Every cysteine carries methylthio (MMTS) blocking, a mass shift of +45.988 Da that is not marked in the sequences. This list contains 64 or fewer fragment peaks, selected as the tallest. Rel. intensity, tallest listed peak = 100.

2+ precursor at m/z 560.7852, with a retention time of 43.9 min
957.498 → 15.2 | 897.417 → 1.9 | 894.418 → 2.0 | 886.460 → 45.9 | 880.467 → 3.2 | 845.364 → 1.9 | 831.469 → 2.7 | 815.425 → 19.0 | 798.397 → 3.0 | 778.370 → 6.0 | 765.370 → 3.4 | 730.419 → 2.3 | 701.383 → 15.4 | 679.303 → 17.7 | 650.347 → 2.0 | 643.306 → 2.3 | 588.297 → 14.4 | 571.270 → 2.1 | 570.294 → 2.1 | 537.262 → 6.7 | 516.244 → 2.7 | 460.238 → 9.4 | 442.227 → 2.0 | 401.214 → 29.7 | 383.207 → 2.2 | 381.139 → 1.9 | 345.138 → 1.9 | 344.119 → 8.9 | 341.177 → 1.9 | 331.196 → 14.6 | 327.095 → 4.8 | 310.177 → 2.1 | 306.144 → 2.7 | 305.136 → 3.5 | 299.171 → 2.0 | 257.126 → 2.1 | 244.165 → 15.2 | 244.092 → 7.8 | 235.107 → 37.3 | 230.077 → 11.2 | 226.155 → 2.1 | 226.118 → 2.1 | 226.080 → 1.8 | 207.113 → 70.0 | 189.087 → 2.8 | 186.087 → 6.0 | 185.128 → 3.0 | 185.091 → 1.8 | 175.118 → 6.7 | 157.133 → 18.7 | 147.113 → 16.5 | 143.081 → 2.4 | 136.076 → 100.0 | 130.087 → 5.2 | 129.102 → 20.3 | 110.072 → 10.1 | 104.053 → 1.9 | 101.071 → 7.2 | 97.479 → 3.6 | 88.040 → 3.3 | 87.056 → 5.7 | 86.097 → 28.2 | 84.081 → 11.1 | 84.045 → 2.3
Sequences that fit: {"YAANLQESPK": "99%"}
Mods: none; Molecular formula: C49H77N13O17; Calculated monoisotopic mass: 1119.5560 Da; From protein: Chitin synthase 2 (CHS2, P14180)
Fragment assignments:
84.045: immonium E-H2O
84.081: immonium K-NH3
86.097: immonium L/I
87.056: immonium N
101.071: immonium Q
129.102: y1-H2O
130.087: y1-NH3
136.076: immonium Y
143.081: internal AA
147.113: y1
185.091: internal SP
186.087: internal AN
207.113: a2
226.155: y2-H2O
235.107: b2
244.165: y2
257.126: internal AAN
299.171: internal ANL
306.144: b3
331.196: y3
345.138: internal QES
442.227: y4-H2O
460.238: y4
516.244: b5-NH3
571.270: y5-NH3
588.297: y5
701.383: y6
798.397: y7-NH3
815.425: y7
886.460: y8
957.498: y9
Further peaks fit a co-eluting peptide: DNNVYDPER, charge 2, m/z 561.25; its peaks: y1 175.118, b2 230.077, b3 344.119, y3 401.214, y5 679.303, y6 778.370

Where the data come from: Species of origin: Saccharomyces cerevisiae. Sample conditions: material: whole cell lysate, affinity pulldown eluate; medium: YPD; time: mid-exponential phase. Proteolytic enzyme: trypsin. Mass spectrometer used: Q Exactive.